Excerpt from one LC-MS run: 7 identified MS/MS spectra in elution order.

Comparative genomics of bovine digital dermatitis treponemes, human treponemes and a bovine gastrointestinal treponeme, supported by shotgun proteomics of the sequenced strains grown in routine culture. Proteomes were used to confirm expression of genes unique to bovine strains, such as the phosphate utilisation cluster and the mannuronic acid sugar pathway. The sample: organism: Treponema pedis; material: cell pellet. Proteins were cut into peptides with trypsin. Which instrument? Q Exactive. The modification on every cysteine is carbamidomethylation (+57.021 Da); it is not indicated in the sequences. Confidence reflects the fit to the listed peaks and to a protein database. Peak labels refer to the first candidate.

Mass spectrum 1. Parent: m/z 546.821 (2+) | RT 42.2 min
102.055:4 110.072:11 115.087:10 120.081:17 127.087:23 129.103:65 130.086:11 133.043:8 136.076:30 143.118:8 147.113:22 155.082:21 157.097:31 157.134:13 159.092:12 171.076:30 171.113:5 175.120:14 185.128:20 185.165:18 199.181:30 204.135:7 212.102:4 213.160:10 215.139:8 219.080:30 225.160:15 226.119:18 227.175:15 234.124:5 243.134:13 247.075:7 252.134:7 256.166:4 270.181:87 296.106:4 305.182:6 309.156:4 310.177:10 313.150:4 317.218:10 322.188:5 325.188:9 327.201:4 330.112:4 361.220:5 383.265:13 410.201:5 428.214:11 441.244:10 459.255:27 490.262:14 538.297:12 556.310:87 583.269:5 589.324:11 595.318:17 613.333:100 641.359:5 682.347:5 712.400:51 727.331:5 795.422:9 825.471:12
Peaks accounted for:
- 147.113: y1
- 310.177: y2
- 583.269: y5
- 682.347: y6
- 795.422: y7
- 185.128: b2
- 129.103: y1-H2O
- 130.086: y1-NH3
- 157.134: a2
- 538.297: precursor-NH3^2
- 102.055: imm(E)
- 136.076: imm(Y)
Likeliest peptide: IAILVSGEYK - 90%

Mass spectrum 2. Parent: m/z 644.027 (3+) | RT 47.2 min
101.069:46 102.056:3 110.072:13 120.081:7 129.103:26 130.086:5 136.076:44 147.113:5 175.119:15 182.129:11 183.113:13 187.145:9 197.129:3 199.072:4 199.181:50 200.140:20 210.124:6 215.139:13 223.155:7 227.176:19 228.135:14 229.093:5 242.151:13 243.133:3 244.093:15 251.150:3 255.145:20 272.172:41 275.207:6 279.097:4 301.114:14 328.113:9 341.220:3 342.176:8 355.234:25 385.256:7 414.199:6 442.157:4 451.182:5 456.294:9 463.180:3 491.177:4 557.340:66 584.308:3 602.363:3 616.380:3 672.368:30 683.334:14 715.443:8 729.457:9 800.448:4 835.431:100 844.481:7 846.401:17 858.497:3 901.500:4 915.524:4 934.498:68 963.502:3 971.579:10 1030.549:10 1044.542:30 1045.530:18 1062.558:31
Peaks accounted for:
- 147.113: y1
- 275.207: y2
- 616.380: y5
- 729.457: y6
- 858.497: y7
- 971.579: y8
- 901.500: y15^2
- 683.334: b6
- 342.176: b6^2
- 846.401: b7
- 129.103: y1-H2O
- 130.086: y1-NH3
- 102.056: imm(E)
- 136.076: imm(Y)
Likeliest peptide: KINPDDYILELNNIKK - 90%
Probable second peptide in the scan: GSIDAELVQISR [z=2] - y1 175.119, y5 602.363, y6 715.443, y8 915.524, y9 1030.549

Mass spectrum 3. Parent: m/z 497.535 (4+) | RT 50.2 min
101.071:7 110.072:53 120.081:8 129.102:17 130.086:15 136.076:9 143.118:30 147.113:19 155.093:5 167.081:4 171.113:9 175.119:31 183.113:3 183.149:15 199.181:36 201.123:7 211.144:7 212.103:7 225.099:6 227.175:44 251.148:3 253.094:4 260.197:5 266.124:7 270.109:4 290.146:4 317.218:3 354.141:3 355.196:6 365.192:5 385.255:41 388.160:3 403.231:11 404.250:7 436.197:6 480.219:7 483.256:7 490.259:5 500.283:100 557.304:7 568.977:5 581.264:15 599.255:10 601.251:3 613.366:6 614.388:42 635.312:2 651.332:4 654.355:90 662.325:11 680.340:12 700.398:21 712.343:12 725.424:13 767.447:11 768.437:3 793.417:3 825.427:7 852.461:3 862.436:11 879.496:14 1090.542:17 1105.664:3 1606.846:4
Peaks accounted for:
- 147.113: y1
- 260.197: y2
- 317.218: y3
- 404.250: y4
- 614.388: y6
- 879.496: y8
- 1105.664: y10
- 1606.846: y14
- 852.461: y15^2
- 171.113: b2
- 129.102: y1-H2O
- 130.086: y1-NH3
- 725.424: y7-NH3
- 143.118: a2
- 355.196: int(PLSG)
- 388.160: int(SHY)
- 599.255: int(PNSHY)
- 712.343: int(PNSHYL)
- 101.071: imm(Q)
- 110.072: imm(H)
- 136.076: imm(Y)
Likeliest peptide: LGLPNSHYLIHQPLSGIK - 99%
Probable second peptide in the scan: NLHDTVLSLPLDR [z=3] - y1 175.119, y2 290.146, b3 365.192, y3 403.231, b4 480.219, y4 500.283, b5 581.264, y5 613.366, b6 680.340, y6 700.398, b7 793.417

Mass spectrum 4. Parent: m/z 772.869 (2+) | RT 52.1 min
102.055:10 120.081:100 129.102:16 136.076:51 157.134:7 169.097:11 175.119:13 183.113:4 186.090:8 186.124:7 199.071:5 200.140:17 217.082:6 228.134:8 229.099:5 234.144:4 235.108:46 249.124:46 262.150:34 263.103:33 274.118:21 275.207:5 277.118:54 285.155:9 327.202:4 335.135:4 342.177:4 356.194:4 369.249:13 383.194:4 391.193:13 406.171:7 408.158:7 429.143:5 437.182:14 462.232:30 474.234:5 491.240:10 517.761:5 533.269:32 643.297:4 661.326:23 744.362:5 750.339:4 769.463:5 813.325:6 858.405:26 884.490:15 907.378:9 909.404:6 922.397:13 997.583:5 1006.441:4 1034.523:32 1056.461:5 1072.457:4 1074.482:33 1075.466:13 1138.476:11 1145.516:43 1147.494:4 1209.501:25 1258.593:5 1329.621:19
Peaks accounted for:
- 275.207: y2
- 1034.523: y9
- 517.761: y9^2
- 263.103: b2
- 129.102: y1-H2O
- 750.339: y6-NH3
- 235.108: a2
- 383.194: int(PAVD)
- 120.081: imm(F)
Likeliest peptide: DFFTPAVDFDDKK - 90%
Probable second peptide in the scan: FEMAYNGIAIASENM(ox)QAAESR [z=3] - y1 175.119, y2 262.150, b2 277.118, y3 391.193, b3 408.158, y4 462.232, y5 533.269, y6 661.326, b7 813.325, y10 1138.476

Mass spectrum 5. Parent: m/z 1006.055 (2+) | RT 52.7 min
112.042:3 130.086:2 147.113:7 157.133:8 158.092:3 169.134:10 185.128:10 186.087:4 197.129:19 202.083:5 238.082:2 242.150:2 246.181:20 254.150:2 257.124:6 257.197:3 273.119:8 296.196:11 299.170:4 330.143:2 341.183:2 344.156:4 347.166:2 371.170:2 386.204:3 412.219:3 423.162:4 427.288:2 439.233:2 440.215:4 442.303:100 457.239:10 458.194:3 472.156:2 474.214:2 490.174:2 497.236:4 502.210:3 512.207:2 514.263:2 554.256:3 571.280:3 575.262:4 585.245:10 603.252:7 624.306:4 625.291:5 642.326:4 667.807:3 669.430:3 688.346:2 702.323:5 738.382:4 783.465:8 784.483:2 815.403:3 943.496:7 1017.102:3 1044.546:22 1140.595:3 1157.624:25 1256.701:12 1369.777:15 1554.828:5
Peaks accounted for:
- 147.113: y1
- 246.181: y2
- 442.303: y4
- 669.430: y7
- 783.465: y9
- 943.496: y10
- 1044.546: y11
- 1157.624: y12
- 1256.701: y13
- 1369.777: y14
- 185.128: b2
- 386.204: b4
- 457.239: b5
- 514.263: b6
- 642.326: b7
- 130.086: y1-NH3
- 1140.595: y12-NH3
- 254.150: b3-H2O
- 439.233: b5-H2O
- 440.215: b5-NH3
- 497.236: b6-NH3
- 624.306: b7-H2O
- 625.291: b7-NH3
- 738.382: b8-NH3
- 157.133: a2
- 158.092: int(NA-CO)
- 169.134: int(PV-CO)
- 186.087: int(NA)
- 197.129: int(PV)
- 202.083: int(SN)
- 242.150: int(QI)
- 257.124: int(AGQ)
- 273.119: int(SNA)
- 296.196: int(PVV)
- 299.170: int(GQI)
- 330.143: int(SNAG)
- 427.288: int(IVIT)
Likeliest peptide: ALSNAGQIVITCGGGGIPVVK - 99%

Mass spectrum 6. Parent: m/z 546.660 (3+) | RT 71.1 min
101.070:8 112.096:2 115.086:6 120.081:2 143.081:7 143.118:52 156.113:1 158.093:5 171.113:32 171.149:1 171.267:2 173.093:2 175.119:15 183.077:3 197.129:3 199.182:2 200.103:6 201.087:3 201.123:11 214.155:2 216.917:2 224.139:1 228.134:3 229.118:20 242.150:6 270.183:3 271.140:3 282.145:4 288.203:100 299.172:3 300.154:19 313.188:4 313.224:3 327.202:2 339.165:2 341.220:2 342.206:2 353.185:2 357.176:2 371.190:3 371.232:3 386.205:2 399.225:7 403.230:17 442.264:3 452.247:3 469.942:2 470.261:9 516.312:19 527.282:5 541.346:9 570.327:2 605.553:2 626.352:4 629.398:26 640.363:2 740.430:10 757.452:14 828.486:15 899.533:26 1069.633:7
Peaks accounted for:
- 175.119: y1
- 288.203: y2
- 403.230: y3
- 516.312: y4
- 629.398: y5
- 757.452: y6
- 828.486: y7
- 899.533: y8
- 1069.633: y10
- 171.113: b2
- 270.183: b3
- 399.225: b4
- 470.261: b5
- 626.352: b7
- 158.093: y1-NH3
- 386.205: y3-NH3
- 740.430: y6-NH3
- 452.247: b5-H2O
- 143.118: a2
- 442.264: a5
- 115.086: int(AA-CO)
- 143.081: int(AA)
- 173.093: int(EA-CO)
- 183.077: int(EA-H2O)
- 200.103: int(AQ)
- 201.087: int(EA)
- 201.123: int(VE-CO)
- 214.155: int(QL-CO)
- 228.134: int(AVG)
- 229.118: int(VE)
- 242.150: int(QL)
- 271.140: int(AAQ)
- 282.145: int(VEA-H2O)
- 300.154: int(VEA)
- 313.188: int(AQL)
- 341.220: int(AVGI)
- 357.176: int(EAVG)
- 101.070: imm(Q)
Likeliest peptide: AVVEAVGIAAQLIDLR - 99%

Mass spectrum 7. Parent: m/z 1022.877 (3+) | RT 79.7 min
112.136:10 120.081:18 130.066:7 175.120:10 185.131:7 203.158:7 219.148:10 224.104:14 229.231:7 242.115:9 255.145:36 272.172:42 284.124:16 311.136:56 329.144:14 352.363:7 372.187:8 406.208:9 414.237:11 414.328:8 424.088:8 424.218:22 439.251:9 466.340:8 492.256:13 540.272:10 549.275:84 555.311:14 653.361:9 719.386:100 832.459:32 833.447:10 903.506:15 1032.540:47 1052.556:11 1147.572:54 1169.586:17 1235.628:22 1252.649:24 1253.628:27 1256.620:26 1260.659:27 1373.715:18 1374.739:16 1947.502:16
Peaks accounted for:
- 175.120: y1
- 272.172: y2
- 492.256: y4
- 549.275: y5
- 719.386: y7
- 832.459: y8
- 903.506: y9
- 1032.540: y10
- 1147.572: y11
- 1260.659: y12
- 1373.715: y13
- 372.187: b4
- 540.272: b6
- 653.361: b7
- 1052.556: b11
- 1252.649: b13
- 255.145: y2-NH3
- 1235.628: b13-NH3
- 224.104: int(PSG-H2O)
- 242.115: int(PSG)
- 329.144: int(PSGS)
- 555.311: int(PSGSIL)
Likeliest peptide: LGSNPAIGNIDSIPSGSILLDEALGIGGYPR - 99%